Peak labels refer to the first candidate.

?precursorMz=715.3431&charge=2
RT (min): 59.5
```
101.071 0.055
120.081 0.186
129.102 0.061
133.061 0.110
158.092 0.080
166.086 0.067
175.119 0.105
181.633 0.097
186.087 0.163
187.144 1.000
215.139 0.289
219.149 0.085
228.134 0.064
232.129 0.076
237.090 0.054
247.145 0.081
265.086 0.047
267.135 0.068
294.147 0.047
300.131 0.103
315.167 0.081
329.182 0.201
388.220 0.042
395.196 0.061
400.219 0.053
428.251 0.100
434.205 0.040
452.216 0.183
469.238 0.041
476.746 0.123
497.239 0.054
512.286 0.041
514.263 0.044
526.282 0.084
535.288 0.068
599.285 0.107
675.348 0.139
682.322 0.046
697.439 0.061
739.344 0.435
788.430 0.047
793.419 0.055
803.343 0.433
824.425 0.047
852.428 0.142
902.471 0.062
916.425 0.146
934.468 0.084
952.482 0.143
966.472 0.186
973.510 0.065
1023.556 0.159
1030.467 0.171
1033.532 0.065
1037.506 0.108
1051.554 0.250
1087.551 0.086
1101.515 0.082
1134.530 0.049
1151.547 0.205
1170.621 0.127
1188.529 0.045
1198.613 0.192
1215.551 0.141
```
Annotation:
ion	m/z
y2 +M[+15.9949]K	294.147
y3 +T	395.196
y4 +G	452.216
y5 +F	599.285
y7 +GM[+15.9949]	803.343
y8 +I	916.425
y9 +N	1030.467
y10 +A	1101.515
y11 +N	1215.551
b2 +TI	215.139
b3 +N	329.182
b4 +A	400.219
b5 +N	514.263
y1-H2O	129.102
y4-CH4SO	388.220
y4-H2O	434.205
y5-CH4SO	535.288
y6-CH4SO	682.322
y7-CH4SO	739.344
y8-CH4SO	852.428
y9-CH4SO	966.472
y10-CH4SO	1037.506
y11-CH4SO	1151.547
b5-NH3	497.239
a2	187.144
int(NA-CO)	158.092
int(NA)	186.087
int(IN)	228.134
int(NAN)	300.131
F immonium	120.081
Top hit: TINANIGM[+15.9949]FGTM[+15.9949]K
Confidence: near certain, 99%
Alternative assignments: none found
Chemical formula: C60H100N16O20S2
Precursor mass error: -1.7 ppm
Share of listed intensity explained: 62%
Backbone bonds with an ion: 9 of 12
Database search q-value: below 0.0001
Taxon: Arabidopsis thaliana
Precursor neutral mass: 1428.672 Da
Order taken from the database: T1-I2, G7-M8, M12-K13

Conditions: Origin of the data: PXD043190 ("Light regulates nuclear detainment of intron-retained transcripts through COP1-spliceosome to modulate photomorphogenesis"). The origin of the sample is Arabidopsis thaliana. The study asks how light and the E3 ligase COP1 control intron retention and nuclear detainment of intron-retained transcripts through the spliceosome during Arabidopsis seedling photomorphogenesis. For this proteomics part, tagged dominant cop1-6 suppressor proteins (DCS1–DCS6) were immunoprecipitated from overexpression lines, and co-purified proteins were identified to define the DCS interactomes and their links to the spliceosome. Experimental condition: genotype: DCS1 overexpression (YFP tag); treatment: immunoprecipitation bait DCS1 (YFP tag). The peptides come from proteins digested with trypsin. The peptide ions were fragmented by HCD; the mass spectrometer was Orbitrap Fusion.